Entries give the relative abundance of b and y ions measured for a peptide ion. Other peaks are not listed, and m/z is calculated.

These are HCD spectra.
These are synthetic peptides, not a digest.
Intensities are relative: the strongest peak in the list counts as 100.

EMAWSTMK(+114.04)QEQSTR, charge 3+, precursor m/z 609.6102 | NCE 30
175.119 16 y1
261.090 22 b2
276.167 13 y2
332.127 13 b3
363.199 32 y3
491.257 50 y4
495.752 36 y7(2+)
561.272 34 y8(2+)
611.796 26 y9(2+)
620.300 60 y5
655.312 67 y10(2+)
748.358 100 y6
783.870 20 y12(2+)
990.496 37 y7
1121.537 11 y8
1222.584 8 y9
1309.616 13 y10

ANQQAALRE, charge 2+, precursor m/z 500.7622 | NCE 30
148.060 9 y1
186.087 24 b2
280.164 1 y5(2+)
304.162 29 y2
314.146 22 b3
408.222 13 y7(2+)
417.246 30 y3
427.236 3 b8(2+)
442.204 6 b4
465.244 5 y8(2+)
488.283 62 y4
513.242 5 b5
559.320 100 y5
584.279 2 b6
687.378 72 y6
697.363 2 b7
815.437 39 y7
853.464 1 b8

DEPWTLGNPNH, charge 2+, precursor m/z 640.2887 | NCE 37
156.077 95 y1
245.077 24 b2
270.120 11 y2
342.130 6 b3
367.172 100 y3
481.215 9 y4
518.254 6 y9(2+)
528.209 1 b4
538.237 33 y5
651.321 26 y6
752.369 42 y7
938.448 13 y8
1035.501 6 y9

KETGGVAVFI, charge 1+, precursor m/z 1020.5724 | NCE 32
258.145 16 b2
359.193 13 b3
416.214 13 b4
473.235 16 b5
572.304 56 b6
643.341 89 b7
742.409 100 b8
889.478 45 b9

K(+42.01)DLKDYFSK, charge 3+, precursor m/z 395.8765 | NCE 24
147.113 18 y1
191.110 4 y3(2+)
234.145 43 y2
264.163 8 b4(2+)
272.642 6 y4(2+)
286.140 54 b2
321.676 33 b5(2+)
330.155 4 y5(2+)
381.213 67 y3
394.203 32 y6(2+)
399.224 24 b3
403.208 12 b6(2+)
450.745 89 y7(2+)
476.742 5 b7(2+)
508.258 100 y8(2+)
520.258 6 b8(2+)
527.319 4 b4
544.277 34 y4
642.346 24 b5
659.304 60 y5
787.398 18 y6
805.409 17 b6
952.477 3 b7

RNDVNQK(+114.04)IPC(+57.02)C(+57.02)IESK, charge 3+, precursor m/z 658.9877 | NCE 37
147.113 12 y1
234.145 16 y2
363.187 6 y3
386.178 37 b3
447.196 11 y7(2+)
476.271 10 y4
485.247 35 b4
599.290 29 b5
636.302 20 y5
727.348 64 b6
796.333 16 y6
893.386 100 y7
969.486 18 b7
1006.470 11 y8
1082.570 5 b8

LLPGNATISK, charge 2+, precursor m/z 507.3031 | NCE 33
147.113 8 y1
227.175 12 b2
234.145 17 y2
347.229 5 y3
394.219 100 y8(2+)
448.277 8 y4
633.357 13 y6
690.378 43 y7
787.431 67 y8

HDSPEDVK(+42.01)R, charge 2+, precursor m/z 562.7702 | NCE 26
175.119 7 y1
253.093 100 b2
340.125 31 b3
341.127 2 b6(2+)
345.224 2 y2
393.211 3 y6(2+)
444.293 24 y3
559.320 6 y4
566.221 3 b5
681.247 14 b6
688.362 3 y5
780.316 3 b7
785.415 60 y6
872.447 100 y7
950.421 5 b8
987.474 57 y8

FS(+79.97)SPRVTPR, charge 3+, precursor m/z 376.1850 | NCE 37
175.119 100 y1
272.172 56 y2
314.698 5 y5(2+)
363.224 58 y6(2+)
373.219 33 y3
406.741 60 y7(2+)
472.288 83 y4

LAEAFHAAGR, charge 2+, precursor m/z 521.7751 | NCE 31
175.119 26 y1
185.128 69 b2
232.140 10 y2
256.140 21 y5(2+)
303.178 21 y3
314.171 36 b3
329.675 18 y6(2+)
365.193 25 y7(2+)
374.215 53 y4
385.208 22 b4
429.714 79 y8(2+)
465.233 100 y9(2+)
511.274 95 y5
532.277 5 b5
658.342 66 y6
669.336 8 b6
729.379 48 y7
740.373 6 b7
811.410 2 b8
858.422 47 y8
929.459 15 y9

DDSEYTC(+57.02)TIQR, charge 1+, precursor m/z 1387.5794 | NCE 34
175.119 39 y1
303.178 7 y2
416.262 9 y3
447.136 13 b4
517.309 8 y4
610.199 11 b5
677.340 6 y5
711.247 15 b6
778.388 8 y6
941.451 26 y7
972.325 4 b8
1157.526 100 y9
1272.552 44 y10

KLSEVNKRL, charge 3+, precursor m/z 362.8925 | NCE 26
242.186 1 b2
265.674 5 y4(2+)
288.203 8 y2
315.208 13 y5(2+)
329.218 3 b3
379.730 8 y6(2+)
416.298 20 y3
423.246 84 y7(2+)
458.261 12 b4
479.788 100 y8(2+)
530.341 41 y4
557.329 3 b5
629.409 13 y5
758.452 8 y6
845.484 11 y7

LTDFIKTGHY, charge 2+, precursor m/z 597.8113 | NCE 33
182.081 100 y1
215.139 30 b2
303.156 2 y5(2+)
319.140 27 y2
330.166 29 b3
359.698 2 y6(2+)
376.162 14 y3
433.232 18 y7(2+)
477.209 43 y4
490.745 22 y8(2+)
507.274 4 b9(2+)
541.269 37 y9(2+)
590.318 2 b5
605.304 77 y5
718.388 45 y6
819.461 2 b7
865.457 29 y7
980.484 52 y8
1081.531 22 y9

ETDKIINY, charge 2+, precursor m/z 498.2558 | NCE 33
182.081 100 y1
231.098 3 b2
296.124 32 y2
346.124 3 b3
409.208 3 y3
474.219 14 b4
587.304 29 b5
650.387 3 y5
700.388 15 b6
765.414 12 y6
814.430 7 b7
866.462 2 y7